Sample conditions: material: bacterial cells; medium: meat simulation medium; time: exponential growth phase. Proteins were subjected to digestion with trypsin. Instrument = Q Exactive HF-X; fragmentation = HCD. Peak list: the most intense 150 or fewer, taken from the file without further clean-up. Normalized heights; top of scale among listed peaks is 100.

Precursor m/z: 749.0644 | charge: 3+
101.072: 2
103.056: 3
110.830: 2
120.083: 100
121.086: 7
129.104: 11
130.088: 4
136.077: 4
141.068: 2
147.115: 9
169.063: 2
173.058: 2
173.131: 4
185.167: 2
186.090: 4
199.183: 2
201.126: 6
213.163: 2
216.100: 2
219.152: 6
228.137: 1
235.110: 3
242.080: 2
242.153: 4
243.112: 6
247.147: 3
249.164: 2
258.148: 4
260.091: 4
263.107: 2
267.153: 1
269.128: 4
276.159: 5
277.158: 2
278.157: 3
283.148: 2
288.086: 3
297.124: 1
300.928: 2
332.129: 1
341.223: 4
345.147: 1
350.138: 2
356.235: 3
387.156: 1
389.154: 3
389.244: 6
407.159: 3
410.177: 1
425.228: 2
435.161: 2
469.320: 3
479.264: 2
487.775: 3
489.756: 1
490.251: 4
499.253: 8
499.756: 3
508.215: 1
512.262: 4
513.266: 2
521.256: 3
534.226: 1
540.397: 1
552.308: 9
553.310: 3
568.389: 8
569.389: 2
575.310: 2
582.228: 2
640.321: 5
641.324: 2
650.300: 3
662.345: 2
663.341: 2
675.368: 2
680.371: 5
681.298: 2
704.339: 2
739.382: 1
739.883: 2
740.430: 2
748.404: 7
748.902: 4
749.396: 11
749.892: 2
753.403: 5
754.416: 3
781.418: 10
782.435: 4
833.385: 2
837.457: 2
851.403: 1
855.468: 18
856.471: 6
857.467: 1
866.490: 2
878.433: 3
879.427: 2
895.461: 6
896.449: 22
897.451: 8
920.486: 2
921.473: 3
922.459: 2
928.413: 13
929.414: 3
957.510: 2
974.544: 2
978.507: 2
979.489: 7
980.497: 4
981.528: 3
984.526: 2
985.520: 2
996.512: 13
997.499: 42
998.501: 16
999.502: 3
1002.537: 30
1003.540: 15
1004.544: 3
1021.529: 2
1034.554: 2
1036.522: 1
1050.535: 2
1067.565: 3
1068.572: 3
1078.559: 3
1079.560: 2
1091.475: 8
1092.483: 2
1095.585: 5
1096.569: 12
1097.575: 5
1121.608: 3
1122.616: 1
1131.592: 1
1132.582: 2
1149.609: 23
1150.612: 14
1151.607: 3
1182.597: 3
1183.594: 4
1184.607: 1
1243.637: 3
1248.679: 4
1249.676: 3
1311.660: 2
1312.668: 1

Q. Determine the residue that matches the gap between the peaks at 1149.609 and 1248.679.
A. Taking the difference yields 99.070, in agreement with valine (V), residue mass 99.068.

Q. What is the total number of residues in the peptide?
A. The peptide is 19 residues long.

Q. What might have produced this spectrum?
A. KVQLVGDDFFVTN(+0.98)TQYLEK
P(correct): 85%
Not ruled out: KVQLVGDDFFVTNTQYLEK selected as M+1 (15%)

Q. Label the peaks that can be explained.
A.
| m/z | ion |
|---|---|
| 101.072 | immonium Q |
| 120.083 | immonium F |
| 121.086 | immonium F 13C |
| 129.104 | y1-H2O |
| 130.088 | y1-NH3 |
| 136.077 | immonium Y |
| 147.115 | y1 |
| 173.058 | int(GD) |
| 173.131 | int(VT-CO) |
| 185.167 | int(LV-CO) |
| 201.126 | int(VT) |
| 213.163 | int(LV) |
| 219.152 | int(FV-CO) |
| 228.137 | int(VQ) |
| 235.110 | int(DF-CO) |
| 242.153 | int(QL) |
| 247.147 | int(FV) |
| 249.164 | int(YL-CO) |
| 258.148 | y2-H2O |
| 263.107 | int(DF) |
| 276.159 | y2 |
| 277.158 | int(YL) |
| 288.086 | int(GDD) |
| 341.223 | int(VQL) |
| 345.147 | int(N(+0.98)TQ) |
| 356.235 | b3 |
| 387.156 | int(VGDD) |
| 389.244 | y3 |
| 410.177 | int(DFF) |
| 469.320 | b4 |
| 490.251 | y8-H2O²⁺ |
| 499.253 | y8²⁺ |
| 499.756 | y8²⁺ 13C |
| 540.397 | a5 |
| 552.308 | y4 |
| 553.310 | y4 13C |
| 568.389 | b5 |
| 569.389 | b5 13C |
| 575.310 | b10²⁺ |
| 675.368 | b12²⁺ |
| 680.371 | y5 |
| 781.418 | y6 |
| 837.457 | b8-H2O |
| 855.468 | b8 |
| 856.471 | b8 13C |
| 857.467 | b8 13C2 |
| 878.433 | y7-H2O |
| 896.449 | y7 |
| 897.451 | y7 13C |
| 974.544 | a9 |
| 979.489 | y8-H2O |
| 980.497 | y8-H2O 13C |
| 984.526 | b9-H2O |
| 985.520 | b17²⁺ |
| 997.499 | y8 |
| 998.501 | y8 13C |
| 999.502 | y8 13C2 |
| 1002.537 | b9 |
| 1003.540 | b9 13C |
| 1004.544 | b9 13C2 |
| 1050.535 | y18-NH3²⁺ |
| 1078.559 | y9-H2O |
| 1079.560 | y9-H2O 13C |
| 1096.569 | y9 |
| 1097.575 | y9 13C |
| 1121.608 | a10 |
| 1122.616 | a10 13C |
| 1131.592 | b10-H2O |
| 1132.582 | b10-NH3 |
| 1149.609 | b10 |
| 1150.612 | b10 13C |
| 1151.607 | b10 13C2 |
| 1243.637 | y10 |
| 1248.679 | b11 |
| 1249.676 | b11 13C |

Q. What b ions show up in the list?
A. b3, b4, b5, b8, b9, b10, b11, b12 and b17.

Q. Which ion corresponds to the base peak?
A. m/z: 120.083 | Ion: immonium F | Description: the immonium ion of phenylalanine